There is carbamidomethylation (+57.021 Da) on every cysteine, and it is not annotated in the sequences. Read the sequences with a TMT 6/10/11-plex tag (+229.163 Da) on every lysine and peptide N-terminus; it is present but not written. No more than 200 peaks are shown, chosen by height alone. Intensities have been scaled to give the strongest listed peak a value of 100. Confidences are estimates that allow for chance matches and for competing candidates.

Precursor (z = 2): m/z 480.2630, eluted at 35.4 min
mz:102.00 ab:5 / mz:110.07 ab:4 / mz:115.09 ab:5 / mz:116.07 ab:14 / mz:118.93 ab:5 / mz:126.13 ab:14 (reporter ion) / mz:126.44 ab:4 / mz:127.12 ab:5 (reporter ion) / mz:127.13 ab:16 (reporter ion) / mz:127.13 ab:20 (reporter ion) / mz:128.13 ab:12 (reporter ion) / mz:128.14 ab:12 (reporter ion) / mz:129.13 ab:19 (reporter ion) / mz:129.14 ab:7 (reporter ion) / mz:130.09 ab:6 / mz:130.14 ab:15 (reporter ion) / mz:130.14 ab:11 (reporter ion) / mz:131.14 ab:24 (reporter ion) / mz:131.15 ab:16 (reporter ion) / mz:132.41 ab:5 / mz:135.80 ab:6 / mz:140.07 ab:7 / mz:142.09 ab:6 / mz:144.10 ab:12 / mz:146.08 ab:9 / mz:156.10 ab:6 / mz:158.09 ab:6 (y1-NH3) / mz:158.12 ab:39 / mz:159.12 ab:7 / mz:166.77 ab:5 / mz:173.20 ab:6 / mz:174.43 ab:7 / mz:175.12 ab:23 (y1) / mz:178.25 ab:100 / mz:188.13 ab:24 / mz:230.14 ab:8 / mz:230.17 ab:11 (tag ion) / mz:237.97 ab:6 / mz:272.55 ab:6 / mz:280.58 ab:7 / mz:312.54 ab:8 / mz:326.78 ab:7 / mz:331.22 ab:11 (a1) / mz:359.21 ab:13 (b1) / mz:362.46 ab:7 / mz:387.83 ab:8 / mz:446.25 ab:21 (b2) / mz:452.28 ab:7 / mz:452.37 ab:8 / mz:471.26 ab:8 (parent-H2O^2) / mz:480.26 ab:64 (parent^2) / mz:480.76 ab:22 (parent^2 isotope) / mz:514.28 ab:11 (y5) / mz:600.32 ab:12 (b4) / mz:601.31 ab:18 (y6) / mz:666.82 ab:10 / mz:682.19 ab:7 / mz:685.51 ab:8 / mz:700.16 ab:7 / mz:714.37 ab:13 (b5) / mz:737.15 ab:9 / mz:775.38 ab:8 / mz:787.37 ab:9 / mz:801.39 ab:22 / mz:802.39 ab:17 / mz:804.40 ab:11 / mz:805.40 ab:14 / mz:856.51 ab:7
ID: ESPGNAR (0.95)
Molecular formula: C36[13C]4H67N12[15N]O14; Monoisotopic mass: 958.5035 Da; Error: +8.3 ppm; Bond coverage: 5 of 6; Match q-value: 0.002; Protein: Putative K(+)-stimulated pyrophosphate-energized sodium pump (hppA, B8FXV7); Observed mass: 958.511 Da

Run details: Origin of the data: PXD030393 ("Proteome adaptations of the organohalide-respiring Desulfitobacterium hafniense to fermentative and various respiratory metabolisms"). The origin of the sample is Desulfitobacterium hafniense DCB-2. The sample: strain: DCB-2; material: cells; extract: OFF-Gel peptide fraction; fraction: 02. The sample was digested using trypsin. MS2 spectra: HCD, acquired on Orbitrap Fusion Lumos.